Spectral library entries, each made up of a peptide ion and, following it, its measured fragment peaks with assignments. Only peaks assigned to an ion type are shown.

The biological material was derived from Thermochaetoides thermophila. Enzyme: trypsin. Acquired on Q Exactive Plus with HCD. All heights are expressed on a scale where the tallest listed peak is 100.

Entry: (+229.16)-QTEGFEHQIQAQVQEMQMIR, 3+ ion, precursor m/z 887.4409
1) 101.070 = 6% [immonium Q]
2) 110.071 = 39% [immonium H]
3) 120.080 = 10% [immonium F]
4) 175.118 = 17% [y1]
5) 200.102 = 4% [internal QA]
6) 230.169 = 23% [cleaved tag]
7) 266.124 = 6% [internal HQ]
8) 358.227 = 6% [b1]
9) 419.243 = 4% [y3]
10) 529.757 = 55% [b7^2]
11) 584.782 = 7% [b8-18^2]
12) 588.320 = 8% [b3]
13) 593.786 = 100% [b8^2]
14) 645.338 = 13% [b4]
15) 650.330 = 21% [b9^2]
16) 678.344 = 6% [y5]
17) 705.846 = 4% [b10-17^2]
18) 714.358 = 19% [b10^2]
19) 741.362 = 5% [b11-17^2]
20) 749.876 = 14% [b11^2]
21) 764.417 = 7% [a5]
22) 792.408 = 18% [b5]
23) 805.391 = 4% [b12-17^2]
24) 807.383 = 9% [y6]
25) 813.905 = 7% [b12^2]
26) 814.409 = 9% [b12^2 M+1]
27) 881.763 = 10% [p-17^3]
28) 893.451 = 13% [a6]
29) 921.450 = 83% [b6]
30) 927.477 = 4% [b14^2]
31) 935.440 = 27% [y7]
32) 1030.513 = 8% [a7]
33) 1034.510 = 28% [y8]
34) 1057.513 = 5% [b16^2]
35) 1058.509 = 27% [b7]
36) 1144.553 = 4% [y9-18]
37) 1145.545 = 5% [y9-17]
38) 1162.568 = 30% [y9]
39) 1186.560 = 6% [b8]
40) 1216.582 = 8% [y10-17]
41) 1233.608 = 44% [y10]
42) 1299.656 = 4% [b9]
43) 1343.648 = 5% [y11-18]
44) 1344.633 = 11% [y11-17]
45) 1361.664 = 44% [y11]
46) 1474.744 = 27% [y12]
47) 1602.809 = 8% [y13]
Certainty: 99%

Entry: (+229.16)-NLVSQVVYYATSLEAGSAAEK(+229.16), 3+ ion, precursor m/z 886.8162
1) 136.075 = 44% [immonium Y]
2) 216.097 = 4% [internal SQ]
3) 230.170 = 19% [cleaved tag]
4) 235.107 = 5% [internal YA]
5) 299.138 = 9% [internal YY-28]
6) 314.168 = 5% [internal LEA]
7) 318.143 = 7% [internal YAT-18]
8) 327.132 = 5% [internal YY]
9) 336.155 = 4% [internal YAT]
10) 376.275 = 40% [y1]
11) 398.171 = 7% [internal YYA]
12) 457.296 = 6% [b2]
13) 505.317 = 32% [y2]
14) 539.337 = 8% [b3-17]
15) 556.364 = 13% [b3]
16) 576.355 = 51% [y3]
17) 643.396 = 5% [b4]
18) 647.392 = 24% [y4]
19) 734.423 = 32% [y5]
20) 771.454 = 28% [b5]
21) 773.431 = 5% [y6-18]
22) 791.445 = 75% [y6]
23) 862.481 = 44% [y7]
24) 870.523 = 59% [b6]
25) 969.591 = 100% [b7]
26) 973.514 = 11% [y8-18]
27) 991.522 = 40% [y8]
28) 1104.614 = 12% [y9]
29) 1132.655 = 69% [b8]
30) 1191.643 = 11% [y10]
31) 1295.719 = 16% [b9]
32) 1366.742 = 9% [b10]
Certainty: 99%